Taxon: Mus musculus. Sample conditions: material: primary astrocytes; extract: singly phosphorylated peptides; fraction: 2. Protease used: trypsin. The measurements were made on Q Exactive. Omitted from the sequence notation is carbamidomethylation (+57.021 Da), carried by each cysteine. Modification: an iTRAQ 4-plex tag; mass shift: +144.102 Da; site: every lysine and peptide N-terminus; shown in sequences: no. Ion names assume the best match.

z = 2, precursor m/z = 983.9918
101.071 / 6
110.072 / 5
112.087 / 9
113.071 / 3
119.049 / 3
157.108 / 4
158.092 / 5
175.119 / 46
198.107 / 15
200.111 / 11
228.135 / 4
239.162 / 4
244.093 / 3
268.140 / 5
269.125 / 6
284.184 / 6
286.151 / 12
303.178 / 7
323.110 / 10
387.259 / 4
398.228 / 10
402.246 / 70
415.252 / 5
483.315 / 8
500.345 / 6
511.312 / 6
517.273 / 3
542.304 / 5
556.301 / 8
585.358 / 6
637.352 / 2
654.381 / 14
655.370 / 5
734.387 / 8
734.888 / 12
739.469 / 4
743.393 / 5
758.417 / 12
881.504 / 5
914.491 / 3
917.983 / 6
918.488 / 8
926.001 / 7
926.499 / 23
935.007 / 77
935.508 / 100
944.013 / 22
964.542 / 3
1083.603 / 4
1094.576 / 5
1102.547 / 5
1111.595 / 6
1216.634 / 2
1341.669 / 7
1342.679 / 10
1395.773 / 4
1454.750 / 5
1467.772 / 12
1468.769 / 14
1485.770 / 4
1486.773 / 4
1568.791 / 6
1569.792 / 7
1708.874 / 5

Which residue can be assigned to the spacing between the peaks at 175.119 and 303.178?
The match is glutamine (Q): gap 128.059, residue mass 128.059.

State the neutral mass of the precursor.
1965.969 Da [(m/z − 1.00728) × 2].

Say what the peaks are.
y1+ +R at 175.12 | y2+ +Q at 303.18 | y3+ +V at 402.25 | y4+ +D at 517.27 | y6+ +LQ at 758.42 | y9+ +NTE at 1102.55 | b2+ +RN at 415.25 | b4+ +LG at 585.36 | y1-H2O+ at 157.11 | y1-NH3+ at 158.09 | y2-NH3+ at 286.15 | y12-H3PO4+ at 1341.67 | y13-H3PO4+ at 1454.75 | y14-H3PO4+ at 1568.79 | b2-NH3+ at 398.23 | b3-NH3+ at 511.31 | b5-H3PO4+ at 654.38 | b7-H3PO4+ at 881.50 | b9-H3PO4+ at 1111.60 | b9-H3PO4++ at 556.30 | b12-H3PO4+ at 1467.77 | b12-H3PO4++ at 734.39 | a2+ at 387.26 | a3+ at 500.35 | parent-H3PO4++ at 935.01 | internal NL at 228.14 | internal QD at 244.09 | imm(Q) at 101.07 | imm(R-NH3) at 112.09 | b12-H3PO4++ isotope at 734.89 | parent-H3PO4++ isotope at 935.51 | y12-H3PO4+ isotope at 1342.68 | b12-H3PO4+ isotope at 1468.77 | y14-H3PO4+ isotope at 1569.79

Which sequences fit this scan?
RNLGS(ph)INTELQDVQR
How sure: 0.98